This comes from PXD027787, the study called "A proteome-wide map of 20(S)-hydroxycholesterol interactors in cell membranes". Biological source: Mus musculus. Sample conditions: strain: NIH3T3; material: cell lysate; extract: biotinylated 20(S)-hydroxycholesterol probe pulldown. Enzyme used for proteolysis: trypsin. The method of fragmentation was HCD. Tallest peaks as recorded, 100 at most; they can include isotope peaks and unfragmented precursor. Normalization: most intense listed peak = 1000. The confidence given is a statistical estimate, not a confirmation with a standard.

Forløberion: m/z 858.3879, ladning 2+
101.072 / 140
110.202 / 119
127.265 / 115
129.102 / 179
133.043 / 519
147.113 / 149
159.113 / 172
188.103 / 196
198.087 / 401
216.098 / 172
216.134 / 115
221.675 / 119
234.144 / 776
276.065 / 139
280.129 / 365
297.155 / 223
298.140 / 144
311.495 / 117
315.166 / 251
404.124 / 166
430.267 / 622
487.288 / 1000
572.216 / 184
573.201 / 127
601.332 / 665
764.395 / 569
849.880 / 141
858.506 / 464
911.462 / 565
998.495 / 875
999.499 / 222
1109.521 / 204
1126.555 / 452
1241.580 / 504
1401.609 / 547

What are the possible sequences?
QSVC[+57.0215]DQSFYNGPVSK, very high, 99%

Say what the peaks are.
101.072 a1, 129.102 y1-H2O, 133.043 Imm-C(cam), 147.113 y1, 188.103 a2, 198.087 b2-H2O, 216.098 b2, 216.134 y2-H2O, 234.144 y2, 276.065 int. C[+57.0215]D, 297.155 b3-H2O, 298.140 b3-NH3, 315.166 b3, 404.124 int. C[+57.0215]DQ, 430.267 y4, 487.288 y5, 572.216 b5-H2O, 573.201 b5-NH3, 601.332 y6, 764.395 y7, 849.880 prec-NH3++, 911.462 y8, 998.495 y9, 999.499 y9 isotope, 1109.521 y10-NH3, 1126.555 y10, 1241.580 y11, 1401.609 y12

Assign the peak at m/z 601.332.
What appears at m/z 601.332 is y6, namely the last 6 residues (NGPVSK), charge 1+.

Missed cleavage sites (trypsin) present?
Missed sites: 0.